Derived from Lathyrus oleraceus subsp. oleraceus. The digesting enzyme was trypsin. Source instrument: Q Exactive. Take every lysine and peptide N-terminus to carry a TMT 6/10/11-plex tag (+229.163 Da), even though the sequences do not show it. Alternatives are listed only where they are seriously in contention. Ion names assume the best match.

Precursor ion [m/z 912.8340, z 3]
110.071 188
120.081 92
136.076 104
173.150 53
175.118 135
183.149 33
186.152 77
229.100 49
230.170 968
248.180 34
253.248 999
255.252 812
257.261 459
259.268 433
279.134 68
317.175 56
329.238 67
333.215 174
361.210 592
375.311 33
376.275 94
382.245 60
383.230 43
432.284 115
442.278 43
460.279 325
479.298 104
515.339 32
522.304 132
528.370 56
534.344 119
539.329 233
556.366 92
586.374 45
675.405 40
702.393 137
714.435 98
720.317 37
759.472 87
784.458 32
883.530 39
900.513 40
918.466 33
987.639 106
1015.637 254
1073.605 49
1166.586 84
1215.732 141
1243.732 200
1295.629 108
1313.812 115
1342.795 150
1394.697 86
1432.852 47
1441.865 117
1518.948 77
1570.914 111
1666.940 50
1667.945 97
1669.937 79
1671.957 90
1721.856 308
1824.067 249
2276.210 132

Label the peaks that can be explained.
175.118: y1
442.278: y4
539.329: y5
702.393: y6
918.466: y8
1166.586: y10
1295.629: y11
1394.697: y12
1721.856: y15
361.210: b1
460.279: b2
1015.637: b5
1243.732: b7
1342.795: b8
1441.865: b9
1570.914: b10
1671.957: b11
522.304: y5-NH3
333.215: a1
432.284: a2
987.639: a5
1215.732: a7
556.366: int. PTK
784.458: int. PTKPM
883.530: int. PTKPMV
120.081: imm(F)
136.076: imm(Y)
230.170: intact tag

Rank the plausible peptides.
1) MVPTKPMVVETFSEYPPLGR (high)

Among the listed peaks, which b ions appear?
b1, b2, b5, b7, b8, b9, b10 and b11.

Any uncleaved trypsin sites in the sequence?
None present.

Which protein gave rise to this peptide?
Elongation factor 1-alpha (KIW84_065008, A0A9D4WE92, Pisum sativum), residues 392 to 411 (shared; other genes: 1).

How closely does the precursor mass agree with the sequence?
The m/z should be 912.8338 in theory, so the error is +0.2 ppm.